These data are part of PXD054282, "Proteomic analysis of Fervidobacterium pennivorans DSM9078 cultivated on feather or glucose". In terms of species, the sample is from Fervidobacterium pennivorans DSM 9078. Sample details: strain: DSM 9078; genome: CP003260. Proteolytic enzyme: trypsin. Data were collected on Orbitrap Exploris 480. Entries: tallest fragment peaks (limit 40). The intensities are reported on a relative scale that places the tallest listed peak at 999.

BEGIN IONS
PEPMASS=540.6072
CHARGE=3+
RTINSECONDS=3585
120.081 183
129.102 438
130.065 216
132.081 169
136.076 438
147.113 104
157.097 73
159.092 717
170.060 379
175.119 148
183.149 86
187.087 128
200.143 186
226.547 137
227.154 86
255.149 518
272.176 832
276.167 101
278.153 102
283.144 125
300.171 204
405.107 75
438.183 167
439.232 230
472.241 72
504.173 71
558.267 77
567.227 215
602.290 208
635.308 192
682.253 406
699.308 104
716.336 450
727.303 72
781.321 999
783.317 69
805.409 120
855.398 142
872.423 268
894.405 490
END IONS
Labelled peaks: imm. Y = 136.08, y1 = 175.12, y2 = 276.17, y3 = 439.23, b4 = 472.24, y4 = 602.29, b5 = 635.31, y5-NH3 = 699.31, y5 = 716.34, b7 = 805.41, y7-NH3 = 855.40, y7 = 872.42
Rank 1: DKIDYIGVNYYTR
Chance of being right: 0.99
Other contenders: none in contention
Modifications: none
Precursor mass error: +0.4 ppm
Explained intensity: 25%
Bonds covered: 9 of 12
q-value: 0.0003
Protein match: Beta-glucosidase/6-phospho-beta-glucosidase/beta-galactosidase (Ferpe_1843, H9UEF1)
Order taken from the database: D1-D4
Likely co-fragmented peptide: WLVDEC[Carbamidomethyl]MK (2+), giving y1 = 147.11, y2 = 278.15, b2 = 300.17, y3 = 438.18, y4 = 567.23, y5 = 682.25, y6 = 781.32, y7 = 894.41